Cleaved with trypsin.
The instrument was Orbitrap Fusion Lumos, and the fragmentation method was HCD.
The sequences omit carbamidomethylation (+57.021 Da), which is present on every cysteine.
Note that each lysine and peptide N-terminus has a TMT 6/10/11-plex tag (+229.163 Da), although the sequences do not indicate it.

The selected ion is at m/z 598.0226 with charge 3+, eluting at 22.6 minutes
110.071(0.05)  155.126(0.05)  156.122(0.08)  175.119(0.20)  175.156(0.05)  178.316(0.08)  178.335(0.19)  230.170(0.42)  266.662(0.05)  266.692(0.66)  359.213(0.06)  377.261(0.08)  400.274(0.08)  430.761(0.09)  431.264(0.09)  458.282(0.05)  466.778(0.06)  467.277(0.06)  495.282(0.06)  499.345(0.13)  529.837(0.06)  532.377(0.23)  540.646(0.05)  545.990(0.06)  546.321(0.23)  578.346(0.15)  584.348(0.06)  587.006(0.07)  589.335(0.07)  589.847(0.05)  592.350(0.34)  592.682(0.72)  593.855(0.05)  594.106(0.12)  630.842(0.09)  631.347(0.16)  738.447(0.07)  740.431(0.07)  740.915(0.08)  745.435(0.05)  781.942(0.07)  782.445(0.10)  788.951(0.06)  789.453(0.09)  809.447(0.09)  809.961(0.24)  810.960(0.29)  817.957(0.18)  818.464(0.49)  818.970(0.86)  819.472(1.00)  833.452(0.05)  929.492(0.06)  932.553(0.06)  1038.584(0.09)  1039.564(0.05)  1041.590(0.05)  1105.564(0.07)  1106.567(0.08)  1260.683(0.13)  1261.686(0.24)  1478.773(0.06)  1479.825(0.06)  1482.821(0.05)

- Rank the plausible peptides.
  1. SKEEVNDKR: good

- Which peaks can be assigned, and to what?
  {"y1 +R": 175.119, "y2 +K": 532.377, "y2(2+)": 266.692, "y5(2+) +VND": 430.761, "y6(2+) +E": 495.282, "b4": 932.553, "b4(2+)": 466.778, "b7 +VND": 1260.683, "b7(2+)": 630.842, "parent-NH3(3+)": 592.350, "tag ion": 230.170, "y5(2+) 13C": 431.264, "b4(2+) 13C": 467.277, "parent-NH3(3+) 13C": 592.682}

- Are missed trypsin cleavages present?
  The count is 2, after K2 and K8.